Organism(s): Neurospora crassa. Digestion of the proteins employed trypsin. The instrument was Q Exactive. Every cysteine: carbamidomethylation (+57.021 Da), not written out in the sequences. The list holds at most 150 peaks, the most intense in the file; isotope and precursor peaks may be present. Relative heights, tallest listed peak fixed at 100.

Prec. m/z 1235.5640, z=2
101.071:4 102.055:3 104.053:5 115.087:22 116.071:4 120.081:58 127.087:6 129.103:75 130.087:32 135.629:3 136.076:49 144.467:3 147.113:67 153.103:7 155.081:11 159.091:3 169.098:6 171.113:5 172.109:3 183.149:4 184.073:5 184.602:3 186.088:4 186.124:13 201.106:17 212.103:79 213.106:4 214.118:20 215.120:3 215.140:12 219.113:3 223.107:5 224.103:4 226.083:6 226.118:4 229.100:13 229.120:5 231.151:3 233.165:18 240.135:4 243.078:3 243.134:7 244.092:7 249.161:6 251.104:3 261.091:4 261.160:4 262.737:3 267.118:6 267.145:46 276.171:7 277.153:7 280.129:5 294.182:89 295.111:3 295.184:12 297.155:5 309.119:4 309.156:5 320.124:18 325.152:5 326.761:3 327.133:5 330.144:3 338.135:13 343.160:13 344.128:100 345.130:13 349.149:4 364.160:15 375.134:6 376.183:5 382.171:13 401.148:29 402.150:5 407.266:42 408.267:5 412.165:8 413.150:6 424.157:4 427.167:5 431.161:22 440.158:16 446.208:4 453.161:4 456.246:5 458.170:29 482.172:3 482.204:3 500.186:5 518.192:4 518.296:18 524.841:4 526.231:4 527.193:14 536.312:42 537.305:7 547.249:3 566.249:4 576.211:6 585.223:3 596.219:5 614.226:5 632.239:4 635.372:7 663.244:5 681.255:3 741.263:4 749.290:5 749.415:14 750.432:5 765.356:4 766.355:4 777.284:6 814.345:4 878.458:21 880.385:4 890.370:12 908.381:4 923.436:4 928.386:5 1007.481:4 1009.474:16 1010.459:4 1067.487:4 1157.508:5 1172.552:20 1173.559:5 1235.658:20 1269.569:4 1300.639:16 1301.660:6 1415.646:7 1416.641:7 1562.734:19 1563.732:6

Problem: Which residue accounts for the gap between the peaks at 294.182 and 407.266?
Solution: The gap equals 113.084 and corresponds to leucine or isoleucine (L/I), which has a residue mass of 113.084.

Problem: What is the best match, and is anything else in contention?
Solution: GGPMDSSYLFDKYMENVELFK
Probability: 0.99

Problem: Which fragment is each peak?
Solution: 102.06 E immonium, 104.05 M immonium, 120.08 F immonium, 127.09 internal GP-CO, 129.10 y1-H2O, 130.09 y1-NH3, 136.08 Y immonium, 147.11 y1, 155.08 internal GP, 186.12 internal NV-CO, 201.11 internal PM-CO, 212.10 b3, 213.11 b3 isotope, 214.12 internal NV, 215.12 internal NV isotope, 215.14 internal EL-CO, 223.11 internal SY-CO, 226.08 internal EN-H2O, 229.10 internal PM, 229.12 internal VE, 233.17 internal LF-CO, 243.08 internal ME-H2O, 243.13 internal EL, 244.09 internal EN, 251.10 internal SY, 261.09 internal ME, 261.16 internal LF, 267.12 internal YM-CO, 276.17 y2-H2O, 277.15 y2-NH3, 294.18 y2, 295.11 internal YM, 295.18 y2 isotope, 320.12 internal SSY-H2O, 325.15 internal ENV-H2O, 338.14 internal SSY, 343.16 internal ENV, 344.13 internal PMD, 345.13 internal PMD isotope, 375.13 internal MEN, 401.15 internal GPMD, 402.15 internal GPMD isotope, 407.27 y3, 408.27 y3 isotope, 431.16 internal PMDS, 440.16 b5-H2O, 453.16 internal DSSY, 456.25 internal NVEL, 458.17 b5, 518.19 internal PMDSS, 518.30 y4-H2O, 527.19 b6-H2O, 536.31 y4, 614.23 b7-H2O, 632.24 b7, 635.37 y5, 681.26 internal PMDSSY, 749.42 y6, 777.28 b8-H2O, 878.46 y7, 880.39 a9, 890.37 b9-H2O, 908.38 b9, 1172.55 y9, 1173.56 y9 isotope, 1300.64 y10, 1562.73 y12, 1563.73 y12 isotope

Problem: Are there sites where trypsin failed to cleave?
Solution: 1 left uncut: after K12.

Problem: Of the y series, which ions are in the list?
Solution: y1, y2, y3, y4, y5, y6, y7, y9, y10 and y12.

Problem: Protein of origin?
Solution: Carbamoyl phosphate synthase arginine-specific small chain (arg-2, P22572), residues 398 to 418.

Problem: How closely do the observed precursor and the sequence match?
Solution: m/z (calc) = 1235.5689; error = -4.0 ppm.